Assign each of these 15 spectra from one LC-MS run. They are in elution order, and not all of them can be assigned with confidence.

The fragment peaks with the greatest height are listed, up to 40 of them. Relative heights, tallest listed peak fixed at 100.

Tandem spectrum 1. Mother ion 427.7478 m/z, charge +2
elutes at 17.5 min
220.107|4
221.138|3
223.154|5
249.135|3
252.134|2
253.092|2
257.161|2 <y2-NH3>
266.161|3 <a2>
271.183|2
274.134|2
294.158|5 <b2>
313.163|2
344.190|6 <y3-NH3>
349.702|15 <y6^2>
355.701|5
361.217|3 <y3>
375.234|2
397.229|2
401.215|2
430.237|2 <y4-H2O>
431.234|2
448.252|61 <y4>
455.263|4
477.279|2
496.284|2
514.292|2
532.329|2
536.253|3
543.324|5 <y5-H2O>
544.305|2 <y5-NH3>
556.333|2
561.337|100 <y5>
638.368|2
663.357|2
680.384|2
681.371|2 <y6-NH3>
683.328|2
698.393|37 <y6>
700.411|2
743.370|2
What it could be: {"(cam)-VHISSVR": "90%"}
Modifications: carbamidomethylation on the N-terminus | Order taken from the database: S5-R7

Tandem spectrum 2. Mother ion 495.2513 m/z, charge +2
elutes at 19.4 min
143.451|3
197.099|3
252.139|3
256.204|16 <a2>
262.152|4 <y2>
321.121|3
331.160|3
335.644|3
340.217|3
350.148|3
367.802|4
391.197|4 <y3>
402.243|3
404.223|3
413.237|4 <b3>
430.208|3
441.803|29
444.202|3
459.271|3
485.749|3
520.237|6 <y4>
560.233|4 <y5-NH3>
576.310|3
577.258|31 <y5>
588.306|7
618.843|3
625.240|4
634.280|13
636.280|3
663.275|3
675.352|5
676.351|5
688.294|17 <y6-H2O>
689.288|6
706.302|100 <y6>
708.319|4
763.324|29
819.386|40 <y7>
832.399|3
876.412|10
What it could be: {"(cam)-LLEGEESR": "75%"}

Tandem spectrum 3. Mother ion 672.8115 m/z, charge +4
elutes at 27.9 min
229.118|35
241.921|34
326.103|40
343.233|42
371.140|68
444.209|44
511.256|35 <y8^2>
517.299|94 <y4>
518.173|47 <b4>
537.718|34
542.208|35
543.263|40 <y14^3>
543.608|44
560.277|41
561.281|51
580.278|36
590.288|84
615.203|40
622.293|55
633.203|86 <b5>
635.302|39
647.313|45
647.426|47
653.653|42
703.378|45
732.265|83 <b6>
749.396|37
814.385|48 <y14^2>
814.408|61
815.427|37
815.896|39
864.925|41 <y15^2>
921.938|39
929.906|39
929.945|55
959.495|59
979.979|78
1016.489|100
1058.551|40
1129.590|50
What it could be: {"(cam)-DSEEDVVETPAVSHDEHTHQEIK": "30%"}

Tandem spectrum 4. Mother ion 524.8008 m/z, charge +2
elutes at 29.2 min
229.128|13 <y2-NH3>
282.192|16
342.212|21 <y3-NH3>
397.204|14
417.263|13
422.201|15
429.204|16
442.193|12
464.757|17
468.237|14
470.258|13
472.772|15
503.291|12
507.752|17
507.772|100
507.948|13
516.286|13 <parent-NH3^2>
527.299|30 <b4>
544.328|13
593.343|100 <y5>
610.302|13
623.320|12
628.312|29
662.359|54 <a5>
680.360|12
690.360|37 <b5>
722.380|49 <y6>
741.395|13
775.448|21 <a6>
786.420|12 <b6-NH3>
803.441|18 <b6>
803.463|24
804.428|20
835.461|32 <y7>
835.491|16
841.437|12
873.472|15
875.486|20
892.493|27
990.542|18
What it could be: {"(cam)-RLEAYLAR": "65%"}

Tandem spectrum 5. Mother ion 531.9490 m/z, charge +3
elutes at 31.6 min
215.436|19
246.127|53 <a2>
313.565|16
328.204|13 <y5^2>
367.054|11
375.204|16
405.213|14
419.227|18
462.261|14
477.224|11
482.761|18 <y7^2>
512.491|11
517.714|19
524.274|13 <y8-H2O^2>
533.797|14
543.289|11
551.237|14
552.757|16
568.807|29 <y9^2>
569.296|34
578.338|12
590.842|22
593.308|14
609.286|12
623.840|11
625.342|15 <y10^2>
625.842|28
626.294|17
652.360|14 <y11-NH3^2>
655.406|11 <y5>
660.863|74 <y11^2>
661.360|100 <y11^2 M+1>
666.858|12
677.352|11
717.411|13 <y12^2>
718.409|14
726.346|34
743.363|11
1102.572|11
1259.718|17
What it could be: {"C(cam)LALATH(cam)DNPLRR": "60%", "C(cam)LALATHD(cam)NPLRR": "15%"}

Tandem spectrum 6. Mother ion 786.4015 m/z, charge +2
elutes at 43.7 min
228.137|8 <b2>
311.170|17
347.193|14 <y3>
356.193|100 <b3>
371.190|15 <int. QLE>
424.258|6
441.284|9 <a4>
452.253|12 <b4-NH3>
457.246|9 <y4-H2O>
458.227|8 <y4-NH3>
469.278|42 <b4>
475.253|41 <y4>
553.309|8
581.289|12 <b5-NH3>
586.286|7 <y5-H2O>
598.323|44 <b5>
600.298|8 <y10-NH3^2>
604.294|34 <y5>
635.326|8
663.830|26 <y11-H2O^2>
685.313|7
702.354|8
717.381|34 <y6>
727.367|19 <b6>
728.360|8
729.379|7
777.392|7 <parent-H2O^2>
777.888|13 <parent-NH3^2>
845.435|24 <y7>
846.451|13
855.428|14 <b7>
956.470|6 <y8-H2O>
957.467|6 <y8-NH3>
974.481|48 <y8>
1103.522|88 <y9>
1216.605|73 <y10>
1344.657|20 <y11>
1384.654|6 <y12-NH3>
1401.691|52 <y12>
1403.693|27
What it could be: {"(cam)-IGQLEEQLEQEAK": "90%"}
Modifications: carbamidomethylation on the N-terminus | Order taken from the database: E11-K13

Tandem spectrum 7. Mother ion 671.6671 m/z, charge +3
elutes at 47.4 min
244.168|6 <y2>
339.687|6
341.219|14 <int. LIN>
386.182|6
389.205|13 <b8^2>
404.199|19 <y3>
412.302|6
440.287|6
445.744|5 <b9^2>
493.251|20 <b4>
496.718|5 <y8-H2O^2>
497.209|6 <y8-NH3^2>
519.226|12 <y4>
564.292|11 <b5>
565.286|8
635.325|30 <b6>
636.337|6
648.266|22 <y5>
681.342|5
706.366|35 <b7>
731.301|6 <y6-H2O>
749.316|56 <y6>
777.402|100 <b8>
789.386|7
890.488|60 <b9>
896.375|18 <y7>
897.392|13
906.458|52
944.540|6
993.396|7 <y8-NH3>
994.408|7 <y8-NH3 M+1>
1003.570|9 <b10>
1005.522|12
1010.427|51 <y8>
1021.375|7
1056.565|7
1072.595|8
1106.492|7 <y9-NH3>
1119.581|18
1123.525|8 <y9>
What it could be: {"(cam)-VQAHAAAALINFTEDC(cam)PK": "55%", "VQAH(cam)AAAALINFTEDC(cam)PK": "15%"}

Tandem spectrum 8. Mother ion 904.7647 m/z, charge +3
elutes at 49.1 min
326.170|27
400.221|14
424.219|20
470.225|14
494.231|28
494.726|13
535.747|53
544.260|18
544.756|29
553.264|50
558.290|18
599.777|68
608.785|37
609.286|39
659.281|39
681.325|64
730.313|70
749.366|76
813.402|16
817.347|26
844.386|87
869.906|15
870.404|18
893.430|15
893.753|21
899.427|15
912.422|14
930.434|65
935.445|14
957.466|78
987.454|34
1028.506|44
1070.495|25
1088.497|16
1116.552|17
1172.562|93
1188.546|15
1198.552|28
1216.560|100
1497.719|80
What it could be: no reliable match

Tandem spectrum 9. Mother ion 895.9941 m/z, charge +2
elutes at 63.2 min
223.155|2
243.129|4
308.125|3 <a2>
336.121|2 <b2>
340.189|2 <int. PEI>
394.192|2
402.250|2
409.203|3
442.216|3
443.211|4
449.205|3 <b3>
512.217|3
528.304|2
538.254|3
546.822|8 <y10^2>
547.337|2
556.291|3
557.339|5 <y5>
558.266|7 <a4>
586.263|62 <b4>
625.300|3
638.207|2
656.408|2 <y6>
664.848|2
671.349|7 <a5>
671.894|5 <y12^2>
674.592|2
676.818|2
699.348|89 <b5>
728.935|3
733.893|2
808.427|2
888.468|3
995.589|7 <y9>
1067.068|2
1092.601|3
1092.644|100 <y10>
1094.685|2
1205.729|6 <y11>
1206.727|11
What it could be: {"(cam)-DYLHLPPEIVPATLR": "65%", "D(cam)YLHLPPEIVPATLR": "5%"}

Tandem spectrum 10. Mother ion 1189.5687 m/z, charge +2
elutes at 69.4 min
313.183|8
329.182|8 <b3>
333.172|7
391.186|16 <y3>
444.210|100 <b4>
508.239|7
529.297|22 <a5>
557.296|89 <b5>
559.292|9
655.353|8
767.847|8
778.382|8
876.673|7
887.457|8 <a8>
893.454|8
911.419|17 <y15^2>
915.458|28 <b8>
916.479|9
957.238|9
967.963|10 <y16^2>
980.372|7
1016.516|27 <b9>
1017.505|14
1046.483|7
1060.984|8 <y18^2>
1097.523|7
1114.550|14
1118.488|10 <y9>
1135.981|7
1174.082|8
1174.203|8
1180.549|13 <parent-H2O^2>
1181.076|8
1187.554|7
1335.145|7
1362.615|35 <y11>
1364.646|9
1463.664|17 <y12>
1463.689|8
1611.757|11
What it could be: {"(cam)-SLADLPNFTPFPDEWTVEDK": "40%"}

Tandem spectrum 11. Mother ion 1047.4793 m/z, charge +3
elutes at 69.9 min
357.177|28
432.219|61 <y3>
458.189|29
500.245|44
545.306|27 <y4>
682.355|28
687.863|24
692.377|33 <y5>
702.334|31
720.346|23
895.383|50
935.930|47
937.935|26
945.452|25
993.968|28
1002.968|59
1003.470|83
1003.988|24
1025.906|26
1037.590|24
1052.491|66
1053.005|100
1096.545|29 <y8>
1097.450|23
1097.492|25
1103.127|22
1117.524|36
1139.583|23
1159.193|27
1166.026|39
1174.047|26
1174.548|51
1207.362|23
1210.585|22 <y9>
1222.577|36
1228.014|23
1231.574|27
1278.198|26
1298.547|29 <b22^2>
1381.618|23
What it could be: {"(cam)-FTLDC(cam)THPVEDGIMDAANFEQFLQER": "40%"}

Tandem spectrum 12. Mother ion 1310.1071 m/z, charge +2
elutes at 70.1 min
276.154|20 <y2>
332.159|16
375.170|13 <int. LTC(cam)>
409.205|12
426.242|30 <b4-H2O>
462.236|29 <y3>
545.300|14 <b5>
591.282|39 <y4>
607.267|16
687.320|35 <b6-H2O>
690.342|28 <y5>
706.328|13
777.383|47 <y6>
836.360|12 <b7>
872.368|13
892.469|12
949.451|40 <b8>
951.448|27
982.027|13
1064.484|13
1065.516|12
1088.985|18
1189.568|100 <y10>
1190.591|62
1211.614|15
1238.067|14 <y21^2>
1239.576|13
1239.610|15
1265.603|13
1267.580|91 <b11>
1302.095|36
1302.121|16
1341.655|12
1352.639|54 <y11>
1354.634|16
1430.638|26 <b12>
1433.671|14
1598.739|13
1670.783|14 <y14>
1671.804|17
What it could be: {"(cam)-SVSLTC(cam)MINGFYPSDISVEWEK": "85%"}
Modifications: carbamidomethylation on the N-terminus and carbamidomethylation on C6 | Order taken from the database: V2-T5, C6-M7, N9-F11, P13-I16, E21-K22

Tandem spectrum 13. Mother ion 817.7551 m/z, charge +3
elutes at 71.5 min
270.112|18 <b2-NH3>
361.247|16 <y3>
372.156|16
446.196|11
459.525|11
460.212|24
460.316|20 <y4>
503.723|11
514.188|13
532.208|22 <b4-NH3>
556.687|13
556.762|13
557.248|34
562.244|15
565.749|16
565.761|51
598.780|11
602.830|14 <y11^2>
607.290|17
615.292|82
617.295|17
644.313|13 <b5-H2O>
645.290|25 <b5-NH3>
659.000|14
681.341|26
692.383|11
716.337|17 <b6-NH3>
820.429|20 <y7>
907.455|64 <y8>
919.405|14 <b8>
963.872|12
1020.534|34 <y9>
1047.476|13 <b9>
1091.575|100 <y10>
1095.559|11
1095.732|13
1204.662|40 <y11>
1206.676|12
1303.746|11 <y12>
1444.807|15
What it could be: {"(cam)-QTFDLADAQTVLALSEC(cam)AVTLK": "25%", "QTFD(cam)LADAQTVLALSEC(cam)AVTLK": "10%"}

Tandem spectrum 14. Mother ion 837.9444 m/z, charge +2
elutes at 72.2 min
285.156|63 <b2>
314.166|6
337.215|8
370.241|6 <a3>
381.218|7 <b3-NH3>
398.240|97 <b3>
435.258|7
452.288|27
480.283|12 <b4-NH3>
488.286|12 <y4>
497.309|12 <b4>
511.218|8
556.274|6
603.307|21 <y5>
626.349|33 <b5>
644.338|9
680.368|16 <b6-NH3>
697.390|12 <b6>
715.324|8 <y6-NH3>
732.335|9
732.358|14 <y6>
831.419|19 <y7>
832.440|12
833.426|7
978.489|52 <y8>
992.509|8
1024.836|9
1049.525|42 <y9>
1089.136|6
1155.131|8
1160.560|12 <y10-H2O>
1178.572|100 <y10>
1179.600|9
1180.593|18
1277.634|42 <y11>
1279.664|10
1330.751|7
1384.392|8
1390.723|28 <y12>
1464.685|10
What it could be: {"(cam)-LNLVEAFVEDAELR": "70%"}

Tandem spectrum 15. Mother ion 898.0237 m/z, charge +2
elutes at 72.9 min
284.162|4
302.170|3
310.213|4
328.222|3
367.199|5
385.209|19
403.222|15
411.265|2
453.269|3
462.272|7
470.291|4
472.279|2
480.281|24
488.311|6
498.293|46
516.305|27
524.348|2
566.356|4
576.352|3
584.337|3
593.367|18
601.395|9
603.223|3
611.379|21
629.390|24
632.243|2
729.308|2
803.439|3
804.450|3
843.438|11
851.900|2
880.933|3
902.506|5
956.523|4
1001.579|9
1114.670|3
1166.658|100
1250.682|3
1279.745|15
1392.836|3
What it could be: no reliable match

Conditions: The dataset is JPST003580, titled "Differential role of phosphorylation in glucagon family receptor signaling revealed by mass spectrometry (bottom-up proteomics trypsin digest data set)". The sample comes from Homo sapiens. Cleavage enzyme: trypsin.